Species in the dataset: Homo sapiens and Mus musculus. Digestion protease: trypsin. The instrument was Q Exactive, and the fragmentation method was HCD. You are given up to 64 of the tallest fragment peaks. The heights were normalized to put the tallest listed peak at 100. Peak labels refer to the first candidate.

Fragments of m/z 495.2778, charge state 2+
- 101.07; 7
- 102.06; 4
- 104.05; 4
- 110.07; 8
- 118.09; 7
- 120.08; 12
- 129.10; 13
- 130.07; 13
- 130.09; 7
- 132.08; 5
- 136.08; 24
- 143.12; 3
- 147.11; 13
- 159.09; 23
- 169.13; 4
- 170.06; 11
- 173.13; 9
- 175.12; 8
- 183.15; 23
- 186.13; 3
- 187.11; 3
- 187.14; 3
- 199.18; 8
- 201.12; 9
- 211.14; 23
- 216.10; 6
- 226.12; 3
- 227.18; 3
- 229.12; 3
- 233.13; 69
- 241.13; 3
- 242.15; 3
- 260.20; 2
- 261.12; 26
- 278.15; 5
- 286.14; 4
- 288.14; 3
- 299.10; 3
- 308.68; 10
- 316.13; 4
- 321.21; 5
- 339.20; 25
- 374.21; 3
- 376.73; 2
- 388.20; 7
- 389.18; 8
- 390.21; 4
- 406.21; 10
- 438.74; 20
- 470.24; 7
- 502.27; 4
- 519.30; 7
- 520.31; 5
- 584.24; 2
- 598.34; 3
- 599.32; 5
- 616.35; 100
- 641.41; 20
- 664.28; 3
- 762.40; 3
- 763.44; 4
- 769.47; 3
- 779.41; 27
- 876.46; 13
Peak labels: 147.11 [y1+ +K] | 278.15 [y2+ +M] | 406.21 [y3+ +Q] | 519.30 [y4+ +L] | 616.35 [y5+ +P] | 308.68 [y5++] | 779.41 [y6+ +Y] | 390.21 [y6++] | 876.46 [y7+ +P] | 438.74 [y7++] | 211.14 [b2+ +LP] | 374.21 [b3+ +Y] | 129.10 [y1-H2O+] | 130.09 [y1-NH3+] | 261.12 [y2-NH3+] | 388.20 [y3-H2O+] | 389.18 [y3-NH3+] | 502.27 [y4-NH3+] | 599.32 [y5-NH3+] | 183.15 [a2+] | 242.15 [int. LQ] | 339.20 [int. PLQ] | 470.24 [int. PLQM] | 101.07 [Q immonium] | 104.05 [M immonium] | 136.08 [Y immonium]
Best hit: LPYPLQMK
Estimated confidence: near certain
Not ruled out: none
Molecular formula: C47H76N10O11S
Error: -0.5 ppm
Bonds covered: 7 of 7
Precursor neutral mass: 988.541 Da
Stretches of unproven order: none